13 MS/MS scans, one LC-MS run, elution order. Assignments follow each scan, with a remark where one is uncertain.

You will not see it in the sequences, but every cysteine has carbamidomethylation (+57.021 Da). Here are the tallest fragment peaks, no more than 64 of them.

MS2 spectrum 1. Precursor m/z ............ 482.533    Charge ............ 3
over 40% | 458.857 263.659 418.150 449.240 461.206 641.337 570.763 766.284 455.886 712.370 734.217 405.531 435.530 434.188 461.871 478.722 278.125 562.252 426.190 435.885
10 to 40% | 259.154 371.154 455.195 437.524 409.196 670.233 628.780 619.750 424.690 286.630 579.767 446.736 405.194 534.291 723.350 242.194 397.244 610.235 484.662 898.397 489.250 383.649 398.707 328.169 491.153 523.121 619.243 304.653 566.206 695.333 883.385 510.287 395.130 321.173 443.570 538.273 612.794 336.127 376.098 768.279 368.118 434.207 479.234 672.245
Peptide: AHS(+79.97)NPM(+15.99)ADHTLR
Certainty: 0.90
Other candidates: none found
Protein match: tRNA (guanine-N(7)-)-methyltransferase (METTL1, Q9UBP6)
Organism: Homo sapiens
Ion assignments:
y4++	263.66
b3-H3PO4	278.13
y5++	321.17
b3	376.10
y11+++	458.86
precursor-CH4SO+++	461.21
y10++	619.24
y10++ iso1	619.75
y5	641.34
b6-CH4SO	670.23
y6	712.37

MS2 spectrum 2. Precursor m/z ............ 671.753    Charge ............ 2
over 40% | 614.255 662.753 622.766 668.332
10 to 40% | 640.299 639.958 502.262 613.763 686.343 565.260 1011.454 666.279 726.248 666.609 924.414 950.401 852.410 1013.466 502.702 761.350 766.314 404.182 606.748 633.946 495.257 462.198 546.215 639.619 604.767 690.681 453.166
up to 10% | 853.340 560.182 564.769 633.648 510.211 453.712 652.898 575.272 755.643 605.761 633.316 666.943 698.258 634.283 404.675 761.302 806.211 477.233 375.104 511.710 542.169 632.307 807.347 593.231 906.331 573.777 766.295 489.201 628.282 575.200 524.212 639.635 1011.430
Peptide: QPS(+79.97)PSPS(+79.97)PTER
Certainty: 0.90
Other candidates: QPS(+79.97)PS(+79.97)PSPTER (prob. 0.05)
Protein match: Protein PML (PML, P29590)
Organism: Homo sapiens
Ion assignments for the first candidate:
b3-H2O	375.10
y4	502.26
y9-H3PO4++	510.21
b5-NH3	560.18
precursor-H3PO4++	622.77
precursor-H2O++	662.75
y6-H3PO4	668.33
y6	766.31
y8-H3PO4	852.41
y7	853.34
y8	950.40

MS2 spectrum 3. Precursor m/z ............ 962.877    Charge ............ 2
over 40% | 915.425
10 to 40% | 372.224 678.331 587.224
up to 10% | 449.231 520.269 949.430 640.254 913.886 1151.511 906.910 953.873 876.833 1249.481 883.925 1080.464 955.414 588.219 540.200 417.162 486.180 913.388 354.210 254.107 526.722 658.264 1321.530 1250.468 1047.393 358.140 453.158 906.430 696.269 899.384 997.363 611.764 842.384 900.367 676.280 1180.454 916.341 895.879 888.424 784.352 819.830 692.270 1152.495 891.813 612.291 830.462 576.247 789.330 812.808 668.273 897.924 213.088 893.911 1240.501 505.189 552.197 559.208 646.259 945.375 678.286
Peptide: TAEDSTAAMS(+79.97)SDSAAGSSAK
Certainty: 0.50
Other candidates: TAEDSTAAMSS(+79.97)DSAAGSSAK (prob. 0.35)
Protein match: RNA-binding protein 47 (RBM47, A0AV96)
Organism: Homo sapiens
Ion assignments for the first candidate:
b4	417.16
y5	449.23
b5-H2O	486.18
y6	520.27
y13-H3PO4++	576.25
b6-H2O	587.22
y14-H3PO4++	611.76
b7-H2O	658.26
b7	676.28
y8	678.33
y18++	876.83
precursor-H3PO4++	913.89
y11-H3PO4	949.43
precursor-H2O++	953.87
y11	1047.39
y12-H3PO4	1080.46
y13-H3PO4	1151.51
y13	1249.48

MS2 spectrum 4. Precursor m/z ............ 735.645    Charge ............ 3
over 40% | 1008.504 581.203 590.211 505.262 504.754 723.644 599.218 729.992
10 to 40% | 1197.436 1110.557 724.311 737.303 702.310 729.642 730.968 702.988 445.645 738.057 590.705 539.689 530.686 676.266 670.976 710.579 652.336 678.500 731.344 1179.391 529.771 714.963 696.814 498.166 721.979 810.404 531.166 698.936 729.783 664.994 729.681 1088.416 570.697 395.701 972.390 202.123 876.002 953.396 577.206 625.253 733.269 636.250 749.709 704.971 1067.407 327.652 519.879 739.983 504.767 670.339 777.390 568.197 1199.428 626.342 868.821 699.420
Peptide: S(+79.97)RRSS(+79.97)SSSTTPTSANSLYR
Certainty: 0.05
Other candidates: S(+79.97)RRS(+79.97)SSSSTTPTSANSLYR (prob. 0.05); SRRS(+79.97)S(+79.97)SSSTTPTSANSLYR (prob. 0.05); S(+79.97)RRSSS(+79.97)SSTTPTSANSLYR (prob. 0.05)
Ion assignments for the first candidate:
b7-H2O++	445.65
b8++	498.17
y9++	504.75
b9-H2O++	539.69
b10-H2O++	590.21
b10-NH3++	590.71
b10++	599.22
b5-H3PO4	636.25
y5	652.34
precursor-H3PO4+++	702.99
precursor-H2O+++	729.64
b13-NH3++	733.27
y7	810.40
b16-H2O++	868.82
y9	1008.50

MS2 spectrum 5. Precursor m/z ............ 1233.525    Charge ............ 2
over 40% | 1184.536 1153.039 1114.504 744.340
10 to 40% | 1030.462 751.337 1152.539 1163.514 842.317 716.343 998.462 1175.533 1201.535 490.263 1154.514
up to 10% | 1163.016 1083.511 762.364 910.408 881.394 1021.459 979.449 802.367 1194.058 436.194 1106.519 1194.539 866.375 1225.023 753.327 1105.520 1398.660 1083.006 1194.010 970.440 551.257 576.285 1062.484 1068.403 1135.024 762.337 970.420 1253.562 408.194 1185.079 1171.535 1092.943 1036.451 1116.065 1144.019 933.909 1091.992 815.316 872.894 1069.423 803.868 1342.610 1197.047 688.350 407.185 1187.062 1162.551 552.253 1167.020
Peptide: AS(+79.97)PAPGSGHPEGPGAHLDM(+15.99)NSLDR
Certainty: 0.90
Other candidates: none found
Protein match: Mitochondrial import receptor subunit TOM70 (TOMM70, O94826)
Organism: Homo sapiens
Ion assignments:
int PGSGH	436.19
y4	490.26
b9-H3PO4	744.34
y6	751.34
y7-CH4SO	802.37
y15-H2O++	803.87
b9	842.32
y7	866.38
y16-NH3++	872.89
y16++	881.39
b11-H3PO4	970.44
y8	979.45
y20-CH4SO++	998.46
y20-H2O++	1021.46
y20++	1030.46
b11	1068.40
y22-H2O++	1105.52
y22++	1114.50
precursor-H3PO4++	1184.54
precursor-NH3++	1225.02
y13	1398.66

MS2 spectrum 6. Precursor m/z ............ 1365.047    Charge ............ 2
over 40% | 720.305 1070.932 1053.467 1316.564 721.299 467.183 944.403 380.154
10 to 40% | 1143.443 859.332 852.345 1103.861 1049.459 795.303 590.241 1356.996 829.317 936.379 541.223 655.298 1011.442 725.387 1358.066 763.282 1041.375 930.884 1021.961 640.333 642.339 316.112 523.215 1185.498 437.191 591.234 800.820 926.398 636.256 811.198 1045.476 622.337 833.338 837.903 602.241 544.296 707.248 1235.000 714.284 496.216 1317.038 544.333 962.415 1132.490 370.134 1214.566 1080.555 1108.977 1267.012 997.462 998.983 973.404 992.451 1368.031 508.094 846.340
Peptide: SSSPSGSPGDPSSPTSSVSPGS(+79.97)PPSS(+79.97)PR
Certainty: 0.30
Other candidates: SSSPSGSPGDPSSPTSSVS(+79.97)PGSPPSS(+79.97)PR (prob. 0.20); SSSPSGSPGDPSSPTSSVSPGS(+79.97)PPS(+79.97)SPR (prob. 0.15); SSSPSGSPGDPSSPTSSVS(+79.97)PGSPPS(+79.97)SPR (prob. 0.10)
Ion assignments for the first candidate:
b7	590.24
y6-H3PO4	622.34
y6	720.31
y8-H3PO4	846.34
b10	859.33
y19-H3PO4++	944.40
y9	1041.38
y25-H3PO4++	1185.50

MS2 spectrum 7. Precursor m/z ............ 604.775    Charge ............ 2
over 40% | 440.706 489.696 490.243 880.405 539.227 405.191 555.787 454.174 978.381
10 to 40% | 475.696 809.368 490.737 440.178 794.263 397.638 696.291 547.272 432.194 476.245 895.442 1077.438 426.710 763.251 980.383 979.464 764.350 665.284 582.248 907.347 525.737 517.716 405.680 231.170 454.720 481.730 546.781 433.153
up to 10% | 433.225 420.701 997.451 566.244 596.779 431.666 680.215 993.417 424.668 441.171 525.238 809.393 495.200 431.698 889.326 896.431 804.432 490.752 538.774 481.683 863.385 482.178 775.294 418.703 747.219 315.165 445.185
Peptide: SKS(+79.97)CHNLAVL
Certainty: 0.95
Other candidates: S(+79.97)KSCHNLAVL (prob. 0.05)
Protein match: GTP-binding protein REM 1 (REM1, O75628)
Organism: Homo sapiens
Ion assignments for the first candidate:
y2	231.17
b6++	397.64
b7-H3PO4++	405.19
b8-H3PO4++	440.71
b4-H3PO4	445.19
b7++	454.17
b8++	489.70
b9-H3PO4++	490.24
b9++	539.23
precursor-H3PO4++	555.79
b5-H3PO4	582.25
b5	680.22
b6-H3PO4	696.29
b6	794.26
b7-H3PO4	809.37
y7-NH3	809.39
b8-H3PO4	880.41
b7-H2O	889.33
y8-H3PO4	895.44
b7	907.35
b8	978.38
b9-H3PO4	979.46
y8	993.42
b9	1077.44

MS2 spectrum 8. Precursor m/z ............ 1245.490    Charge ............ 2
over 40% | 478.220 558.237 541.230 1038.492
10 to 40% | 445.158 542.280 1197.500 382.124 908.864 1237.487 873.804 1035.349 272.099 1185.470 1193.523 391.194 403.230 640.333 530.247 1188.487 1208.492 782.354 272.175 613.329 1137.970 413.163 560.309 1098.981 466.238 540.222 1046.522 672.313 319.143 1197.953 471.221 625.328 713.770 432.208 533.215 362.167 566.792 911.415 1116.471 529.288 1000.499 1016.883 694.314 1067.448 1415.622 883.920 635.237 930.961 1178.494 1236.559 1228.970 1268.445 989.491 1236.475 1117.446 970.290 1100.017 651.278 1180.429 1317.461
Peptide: EEDALLENGSQSNES(+79.97)DDVSTDR
Certainty: 0.45
Other candidates: EEDALLENGSQS(+79.97)NESDDVSTDR (prob. 0.10)
Ion assignments for the first candidate:
y3	391.19
b4	445.16
y4	478.22
a5	530.25
b5-H2O	540.22
b5	558.24
b7-H2O	782.35
y20-H3PO4++	1067.45
y20++	1116.47
precursor-H2O++	1236.48

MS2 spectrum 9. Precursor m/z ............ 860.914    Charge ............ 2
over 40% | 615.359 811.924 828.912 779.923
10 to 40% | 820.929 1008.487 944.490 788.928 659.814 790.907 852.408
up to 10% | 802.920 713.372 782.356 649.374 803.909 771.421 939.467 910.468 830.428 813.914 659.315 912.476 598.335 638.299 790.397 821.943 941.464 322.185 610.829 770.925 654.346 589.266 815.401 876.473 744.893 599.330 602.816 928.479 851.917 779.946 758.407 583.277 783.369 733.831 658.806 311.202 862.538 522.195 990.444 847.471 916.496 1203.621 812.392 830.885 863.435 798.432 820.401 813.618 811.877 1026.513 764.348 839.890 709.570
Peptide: ALAM(+15.99)PGRPES(+79.97)PPVFR
Certainty: 0.90
Other candidates: none found
Protein match: KN motif and ankyrin repeat domain-containing protein 2 (KANK2, Q63ZY3)
Organism: Homo sapiens
Ion assignments:
y2	322.19
y5-NH3	598.34
y11-H3PO4++	610.83
y5	615.36
b7-CH4SO	649.37
y11++	659.81
b7	713.37
y6-H2O	764.35
y6	782.36
precursor-H3PO4++	811.92
precursor-CH4SO++	828.91
y8-H3PO4	910.47
b9	939.47
y8-H2O	990.44
b10-H3PO4	1008.49

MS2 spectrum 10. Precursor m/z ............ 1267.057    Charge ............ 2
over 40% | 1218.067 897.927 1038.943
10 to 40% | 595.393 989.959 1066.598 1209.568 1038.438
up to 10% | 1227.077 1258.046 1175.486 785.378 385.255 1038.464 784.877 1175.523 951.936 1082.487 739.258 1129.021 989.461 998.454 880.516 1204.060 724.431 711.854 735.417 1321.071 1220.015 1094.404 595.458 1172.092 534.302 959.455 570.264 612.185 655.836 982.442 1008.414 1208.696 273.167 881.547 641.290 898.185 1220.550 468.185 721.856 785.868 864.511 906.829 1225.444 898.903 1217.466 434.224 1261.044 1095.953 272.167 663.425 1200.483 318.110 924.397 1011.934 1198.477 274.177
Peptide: LASADGGS(+79.97)PEEEEDGEREPLLPR
Certainty: 0.99
Other candidates: none found
Protein match: Phosphatidylinositol 4-kinase type 2-beta (PI4K2B, Q8TCG2)
Organism: Homo sapiens
Ion assignments:
y2	272.17
y3	385.26
y5	595.39
b8-H3PO4	641.29
y11++	655.84
y12-NH3++	711.85
y6	724.43
b8	739.26
y13++	784.88
y13++ iso1	785.38
y15++	897.93
y18-H3PO4++	989.46
y18++	1038.44
y9	1066.60
b21-H3PO4++	1082.49
b11	1094.40
y19++	1095.95
precursor-H3PO4++	1218.07
precursor-H2O++	1258.05

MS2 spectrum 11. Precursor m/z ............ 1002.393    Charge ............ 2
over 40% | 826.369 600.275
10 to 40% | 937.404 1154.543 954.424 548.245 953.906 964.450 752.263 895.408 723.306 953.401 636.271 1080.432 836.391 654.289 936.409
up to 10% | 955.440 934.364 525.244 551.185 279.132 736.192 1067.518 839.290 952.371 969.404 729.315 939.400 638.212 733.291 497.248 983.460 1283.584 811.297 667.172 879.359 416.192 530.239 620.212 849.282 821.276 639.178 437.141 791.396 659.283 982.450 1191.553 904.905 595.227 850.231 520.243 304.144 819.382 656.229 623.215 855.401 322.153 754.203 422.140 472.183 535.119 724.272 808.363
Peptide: LS(+79.97)SS(+79.97)WESLQPEPSHPY
Certainty: 0.55
Other candidates: LS(+79.97)S(+79.97)SWESLQPEPSHPY (prob. 0.25); LSS(+79.97)S(+79.97)WESLQPEPSHPY (prob. 0.20)
Protein match: Spectrin beta chain, erythrocytic (SPTB, P11277)
Organism: Homo sapiens
Ion assignments for the first candidate:
y2	279.13
y3	416.19
b4-H3PO4	437.14
b4	535.12
int PEPSH	548.25
y5	600.28
b5-H3PO4	623.22
y6	729.32
b6-H3PO4	752.26
y7-H2O	808.36
y7	826.37
b7-H3PO4	839.29
b6	850.23
y8-H2O	936.41
y8-NH3	937.40
b8-H3PO4	952.37
precursor-H3PO4++	953.40
precursor-H3PO4++ iso1	953.91
y8	954.42
y9	1067.52
b9-H3PO4	1080.43
y10	1154.54
y11	1283.58

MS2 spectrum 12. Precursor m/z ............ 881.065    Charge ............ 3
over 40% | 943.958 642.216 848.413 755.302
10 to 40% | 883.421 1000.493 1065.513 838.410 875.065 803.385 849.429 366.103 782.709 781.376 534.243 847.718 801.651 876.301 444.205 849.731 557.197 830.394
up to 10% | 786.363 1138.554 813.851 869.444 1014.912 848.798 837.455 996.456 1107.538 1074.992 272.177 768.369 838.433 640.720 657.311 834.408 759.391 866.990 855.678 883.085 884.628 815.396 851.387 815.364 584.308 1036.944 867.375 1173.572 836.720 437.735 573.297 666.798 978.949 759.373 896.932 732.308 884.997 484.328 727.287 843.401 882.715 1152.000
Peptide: T(+79.97)PSFELPDASERPPTYCELVPR
Certainty: 0.65
Other candidates: TPS(+79.97)FELPDASERPPTYCELVPR (prob. 0.20)
Protein match: SH2 domain-containing protein 3A (SH2D3A, Q9BRG2)
Organism: Homo sapiens
Ion assignments for the first candidate:
y2	272.18
b3	366.10
y4	484.33
b5	642.22
b6-H3PO4	657.31
b6	755.30
y19+++	759.37
precursor-H3PO4+++	848.41
precursor-H2O+++	875.07
y16++	943.96
y17++	1000.49
b17++	1014.91
y19++	1138.55
y20-NH3++	1173.57

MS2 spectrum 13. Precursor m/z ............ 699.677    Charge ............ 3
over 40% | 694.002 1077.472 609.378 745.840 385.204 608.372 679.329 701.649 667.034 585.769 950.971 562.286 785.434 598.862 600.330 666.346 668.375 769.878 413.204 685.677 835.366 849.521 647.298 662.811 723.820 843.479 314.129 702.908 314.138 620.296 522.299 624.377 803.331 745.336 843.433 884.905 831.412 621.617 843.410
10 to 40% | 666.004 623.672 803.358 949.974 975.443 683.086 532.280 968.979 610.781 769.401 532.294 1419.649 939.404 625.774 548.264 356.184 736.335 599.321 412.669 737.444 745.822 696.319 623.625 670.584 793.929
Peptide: TPDVFSSS(+79.97)PLHLQPPPLGK
Certainty: 0.40
Other candidates: TPDVFSS(+79.97)SPLHLQPPPLGK (prob. 0.25); TPDVFS(+79.97)SSPLHLQPPPLGK (prob. 0.20)
Protein match: Son of sevenless homolog 1 (SOS1, Q07889)
Organism: Homo sapiens
Ion assignments for the first candidate:
b3	314.14
b4	413.20
y11++	598.86
y6	608.37
b6	647.30
y18+++	666.00
precursor-H3PO4+++	667.03
precursor-NH3+++	694.00
b13-H2O++	736.34
b13++	745.34
y14++	769.40
y15-H3PO4++	793.93
b8-H3PO4	803.36
y16-H3PO4++	843.48
y8	849.52
y17++	949.97

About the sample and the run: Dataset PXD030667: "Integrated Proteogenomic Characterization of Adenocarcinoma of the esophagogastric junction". Species sampled: Homo sapiens. Peptides were produced with trypsin as the protease. Instrument | autoflex.